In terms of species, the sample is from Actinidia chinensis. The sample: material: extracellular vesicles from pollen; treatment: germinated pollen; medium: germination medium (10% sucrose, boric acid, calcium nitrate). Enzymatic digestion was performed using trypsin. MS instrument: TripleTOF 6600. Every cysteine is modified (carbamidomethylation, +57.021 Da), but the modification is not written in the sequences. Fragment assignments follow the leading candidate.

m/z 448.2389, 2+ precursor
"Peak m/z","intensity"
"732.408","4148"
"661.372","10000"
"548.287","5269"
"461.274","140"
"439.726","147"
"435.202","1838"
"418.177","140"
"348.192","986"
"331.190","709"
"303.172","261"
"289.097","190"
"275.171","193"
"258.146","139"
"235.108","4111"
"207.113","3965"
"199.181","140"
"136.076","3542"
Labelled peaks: 136.076 [imm(Y)]; 207.113 [a2]; 235.108 [b2]; 258.146 [y2-NH3]; 275.171 [y2]; 289.097 [int(CQ)]; 331.190 [y5^2+]; 348.192 [b3]; 418.177 [y3-NH3]; 435.202 [y3]; 439.726 [p-NH3^2+]; 461.274 [b4]; 548.287 [y4]; 661.372 [y5]; 732.408 [y6]
Possible peptides:
#1 YAIICQK (99%)
Modified residues: only the fixed ones; Calculated monoisotopic mass: 894.4633 Da; Backbone bonds with an ion: 5 of 6; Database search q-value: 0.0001; Source protein: Fructose-bisphosphate aldolase (CEY00_Acc13454, A0A2R6QW32); Protein's organism: Actinidia chinensis; Stretches of unproven order: Q6-K7